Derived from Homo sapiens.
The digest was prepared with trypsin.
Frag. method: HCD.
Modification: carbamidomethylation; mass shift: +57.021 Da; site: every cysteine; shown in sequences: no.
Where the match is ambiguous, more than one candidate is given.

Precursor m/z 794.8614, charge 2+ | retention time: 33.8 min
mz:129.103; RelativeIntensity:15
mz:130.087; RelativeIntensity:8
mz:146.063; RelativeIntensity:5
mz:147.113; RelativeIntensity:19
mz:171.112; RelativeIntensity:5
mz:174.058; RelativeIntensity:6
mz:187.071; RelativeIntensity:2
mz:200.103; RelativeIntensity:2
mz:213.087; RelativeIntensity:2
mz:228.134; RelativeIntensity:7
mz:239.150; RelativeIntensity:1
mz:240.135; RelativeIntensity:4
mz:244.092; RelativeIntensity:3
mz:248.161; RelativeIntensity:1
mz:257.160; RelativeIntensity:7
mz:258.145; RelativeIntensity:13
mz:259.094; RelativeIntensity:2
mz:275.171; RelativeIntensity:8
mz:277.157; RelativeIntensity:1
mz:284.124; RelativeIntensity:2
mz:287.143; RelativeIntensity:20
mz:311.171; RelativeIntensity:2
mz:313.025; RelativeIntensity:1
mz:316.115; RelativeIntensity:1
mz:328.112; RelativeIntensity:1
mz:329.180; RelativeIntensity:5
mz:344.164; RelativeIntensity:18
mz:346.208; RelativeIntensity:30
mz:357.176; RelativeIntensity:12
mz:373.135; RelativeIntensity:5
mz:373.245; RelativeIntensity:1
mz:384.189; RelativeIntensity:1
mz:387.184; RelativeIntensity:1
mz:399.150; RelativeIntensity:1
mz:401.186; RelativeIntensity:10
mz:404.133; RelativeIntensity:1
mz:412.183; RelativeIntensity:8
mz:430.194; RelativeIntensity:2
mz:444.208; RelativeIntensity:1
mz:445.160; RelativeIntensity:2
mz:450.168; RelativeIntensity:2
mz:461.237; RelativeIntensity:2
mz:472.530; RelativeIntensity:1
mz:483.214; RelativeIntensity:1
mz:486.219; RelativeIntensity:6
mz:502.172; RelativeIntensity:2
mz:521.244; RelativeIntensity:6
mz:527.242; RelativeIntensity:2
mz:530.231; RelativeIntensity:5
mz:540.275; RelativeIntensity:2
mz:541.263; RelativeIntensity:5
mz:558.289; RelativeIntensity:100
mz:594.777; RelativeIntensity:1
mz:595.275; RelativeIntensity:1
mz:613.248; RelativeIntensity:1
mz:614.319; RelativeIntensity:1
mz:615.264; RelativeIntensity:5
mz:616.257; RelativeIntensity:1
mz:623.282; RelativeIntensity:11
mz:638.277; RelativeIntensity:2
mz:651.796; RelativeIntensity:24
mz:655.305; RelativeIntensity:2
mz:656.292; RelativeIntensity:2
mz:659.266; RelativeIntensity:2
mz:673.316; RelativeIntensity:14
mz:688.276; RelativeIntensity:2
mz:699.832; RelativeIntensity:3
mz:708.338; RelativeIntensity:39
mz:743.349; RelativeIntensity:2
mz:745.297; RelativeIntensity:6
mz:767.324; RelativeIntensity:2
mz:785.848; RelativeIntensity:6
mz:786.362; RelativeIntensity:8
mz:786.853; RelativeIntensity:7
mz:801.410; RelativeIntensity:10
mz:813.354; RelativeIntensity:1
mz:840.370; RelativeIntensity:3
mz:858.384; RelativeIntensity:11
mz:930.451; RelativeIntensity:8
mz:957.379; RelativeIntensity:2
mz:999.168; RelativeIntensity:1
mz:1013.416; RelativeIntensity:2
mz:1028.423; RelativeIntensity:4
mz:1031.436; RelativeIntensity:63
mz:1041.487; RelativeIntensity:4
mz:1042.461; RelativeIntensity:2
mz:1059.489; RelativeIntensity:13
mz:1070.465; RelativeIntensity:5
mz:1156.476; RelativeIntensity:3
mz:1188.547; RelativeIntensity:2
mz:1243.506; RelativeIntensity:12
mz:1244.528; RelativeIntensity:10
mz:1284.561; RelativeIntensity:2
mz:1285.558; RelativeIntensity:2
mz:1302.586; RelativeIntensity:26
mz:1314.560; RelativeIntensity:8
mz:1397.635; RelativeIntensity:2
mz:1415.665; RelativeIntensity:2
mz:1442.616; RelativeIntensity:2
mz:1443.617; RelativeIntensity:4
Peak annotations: 147.113 [y1+], 275.171 [y2+], 346.208 [y3+], 461.237 [y4+], 558.289 [y5+], 673.316 [y6+], 801.410 [y7+], 930.451 [y8+], 1059.489 [y9+], 1188.547 [y10+], 594.777 [y10++], 623.282 [y11++], 1302.586 [y12+], 651.796 [y12++], 1415.665 [y13+], 708.338 [y13++], 174.058 [b1+], 287.143 [b2+], 344.164 [b3+], 401.186 [b4+], 530.231 [b5+], 659.266 [b6+], 1031.436 [b9+], 1243.506 [b11+], 1314.560 [b12+], 1442.616 [b13+], 129.103 [y1-H2O+], 130.087 [y1-NH3+], 257.160 [y2-H2O+], 258.145 [y2-NH3+], 329.180 [y3-NH3+], 444.208 [y4-NH3+], 540.275 [y5-H2O+], 541.263 [y5-NH3+], 655.305 [y6-H2O+], 656.292 [y6-NH3+], 1041.487 [y9-H2O+], 1042.461 [y9-NH3+], 521.244 [y9-H2O++], 1284.561 [y12-H2O+], 1285.558 [y12-NH3+], 1397.635 [y13-H2O+], 699.832 [y13-NH3++], 1013.416 [b9-H2O+], 613.248 [b11-H2O++], 146.063 [a1+], 785.848 [parent-H2O++], 171.112 [int(LG)], 187.071 [int(GE)], 200.103 [int(AQ)], 213.087 [int(DP)], 228.134 [int(LGG)], 244.092 [int(GGE)], 259.094 [int(EE)], 284.124 [int(PDA)], 316.115 [int(GEE)], 328.112 [int(DPD)], 357.176 [int(LGGE)], 373.135 [int(GGEE)], 399.150 [int(DPDA)], 412.183 [int(PDAQ)], 445.160 [int(GEEE)], 595.275 [y10++ isotope]
Proposed peptides:
1) (ac)-MLGGEEEKDPDAQK (99%)
Molecular formula: C65H105N17O27S
Calculated mass: 1587.7087 Da
Mass error: -0.3 ppm
Protein: Complexin-2 (CPLX2, Q6PUV4)
Position in protein: 19-32
Protein's organism: Homo sapiens